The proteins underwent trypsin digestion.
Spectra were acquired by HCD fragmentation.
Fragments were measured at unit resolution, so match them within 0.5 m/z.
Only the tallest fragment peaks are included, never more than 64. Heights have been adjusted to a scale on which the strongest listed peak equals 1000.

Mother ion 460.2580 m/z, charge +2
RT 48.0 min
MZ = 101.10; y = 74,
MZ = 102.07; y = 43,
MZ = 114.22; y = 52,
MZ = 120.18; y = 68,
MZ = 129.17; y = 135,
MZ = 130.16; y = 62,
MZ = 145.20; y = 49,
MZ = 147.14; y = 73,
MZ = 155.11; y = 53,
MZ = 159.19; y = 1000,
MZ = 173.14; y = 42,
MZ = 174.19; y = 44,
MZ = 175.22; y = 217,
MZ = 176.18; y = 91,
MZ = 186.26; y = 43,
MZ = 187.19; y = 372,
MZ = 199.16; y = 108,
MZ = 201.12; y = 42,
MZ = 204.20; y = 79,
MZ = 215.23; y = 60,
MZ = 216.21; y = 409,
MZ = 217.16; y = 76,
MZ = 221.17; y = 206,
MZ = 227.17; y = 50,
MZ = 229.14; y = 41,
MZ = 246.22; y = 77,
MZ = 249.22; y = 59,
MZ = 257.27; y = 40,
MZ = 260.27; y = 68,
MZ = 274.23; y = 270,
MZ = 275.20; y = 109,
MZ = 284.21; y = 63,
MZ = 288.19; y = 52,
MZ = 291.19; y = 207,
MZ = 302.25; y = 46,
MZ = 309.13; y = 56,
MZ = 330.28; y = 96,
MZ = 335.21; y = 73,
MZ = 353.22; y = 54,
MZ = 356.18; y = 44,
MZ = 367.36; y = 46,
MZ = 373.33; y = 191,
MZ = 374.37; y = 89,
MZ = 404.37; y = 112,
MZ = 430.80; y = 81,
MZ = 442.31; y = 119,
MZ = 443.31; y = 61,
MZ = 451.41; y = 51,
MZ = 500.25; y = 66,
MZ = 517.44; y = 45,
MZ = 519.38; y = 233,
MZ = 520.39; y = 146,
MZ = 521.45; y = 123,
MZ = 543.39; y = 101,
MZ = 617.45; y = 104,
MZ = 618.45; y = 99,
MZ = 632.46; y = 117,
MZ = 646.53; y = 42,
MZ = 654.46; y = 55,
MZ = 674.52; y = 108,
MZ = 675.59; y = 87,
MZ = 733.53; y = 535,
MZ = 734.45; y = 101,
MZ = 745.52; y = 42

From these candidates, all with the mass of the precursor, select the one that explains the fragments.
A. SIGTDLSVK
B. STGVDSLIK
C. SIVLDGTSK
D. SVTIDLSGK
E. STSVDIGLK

Select D (SVTIDLSGK). The counts of b and y ions that match are 4 for A, 6 for B, 3 for C, 11 for D and 4 for E.

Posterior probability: 99%
Marked peaks: 129.17 y1-H2O, 147.14 y1, 159.19 a2, 186.26 y2-H2O, 187.19 b2, 204.20 y2, 274.23 y3-NH3, 288.19 b3, 291.19 y3, 373.33 a4, 404.37 y4, 519.38 y5, 632.46 y6, 733.53 y7, 734.45 y7 isotope, 745.52 a8